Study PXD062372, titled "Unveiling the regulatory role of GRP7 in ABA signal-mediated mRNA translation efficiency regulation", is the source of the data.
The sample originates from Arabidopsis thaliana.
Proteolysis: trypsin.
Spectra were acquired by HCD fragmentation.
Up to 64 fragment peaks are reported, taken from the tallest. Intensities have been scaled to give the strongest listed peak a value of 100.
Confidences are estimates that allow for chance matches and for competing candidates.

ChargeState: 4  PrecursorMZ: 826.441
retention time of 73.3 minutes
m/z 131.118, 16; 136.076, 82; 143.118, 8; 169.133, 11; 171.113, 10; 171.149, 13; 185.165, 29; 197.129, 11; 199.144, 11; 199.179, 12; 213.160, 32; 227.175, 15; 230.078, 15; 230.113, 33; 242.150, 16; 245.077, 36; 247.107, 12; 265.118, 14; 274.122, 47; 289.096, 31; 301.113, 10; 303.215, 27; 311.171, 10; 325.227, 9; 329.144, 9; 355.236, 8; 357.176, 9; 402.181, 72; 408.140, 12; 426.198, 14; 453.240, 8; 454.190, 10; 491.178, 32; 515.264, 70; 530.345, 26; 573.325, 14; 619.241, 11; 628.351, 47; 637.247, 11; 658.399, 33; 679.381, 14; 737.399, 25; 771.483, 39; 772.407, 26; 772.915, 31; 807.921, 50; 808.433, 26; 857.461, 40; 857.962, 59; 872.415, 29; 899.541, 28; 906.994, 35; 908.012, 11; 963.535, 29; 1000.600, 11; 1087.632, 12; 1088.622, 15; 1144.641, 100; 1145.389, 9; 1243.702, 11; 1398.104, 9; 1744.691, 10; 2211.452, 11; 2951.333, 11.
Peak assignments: 303.22 (y2) | 530.35 (y4) | 658.40 (y5) | 771.48 (y6) | 899.54 (y7) | 1000.60 (y8) | 1087.63 (y9) | 1144.64 (y10) | 1243.70 (y11) | 679.38 (y12 2+) | 772.41 (y14 2+) | 807.92 (y15 2+) | 857.46 (y16 2+) | 906.99 (y17 2+) | 963.54 (y18 2+) | 274.12 (b2) | 402.18 (b3) | 515.26 (b4) | 628.35 (b5) | 872.42 (b7) | 143.12 (internal-VA-CO) | 171.11 (internal-VA) | 171.15 (internal-VV-CO) | 185.17 (internal-LV-CO) | 199.14 (internal-VV) | 199.18 (internal-LI-CO) | 213.16 (internal-LV) | 227.18 (internal-LI) | 230.08 (internal-DN) | 230.11 (internal-TQ) | 242.15 (internal-QL) | 245.08 (internal-DE) | 247.11 (internal-YT-H2O) | 265.12 (internal-YT) | 289.10 (internal-C[Carbamidomethyl]Q) | 301.11 (internal-ADN) | 329.14 (internal-DNV) | 355.24 (internal-QLI) | 357.18 (internal-VAAD) | 408.14 (internal-DEY) | 136.08 (immonium Y) | 772.92 (y14 2+ 13C) | 857.96 (y16 2+ 13C)
Likeliest peptide: LC[Carbamidomethyl]QLIDEYTQILVVAADNVGSTQLQNIRK [possible, 50%] / IC[Carbamidomethyl]QLIDEYTQILVVAADNVGSTQLQNIRK [possible, 50%]
Mass alone cannot separate the I and L versions.
Observed mass: 3301.735 Da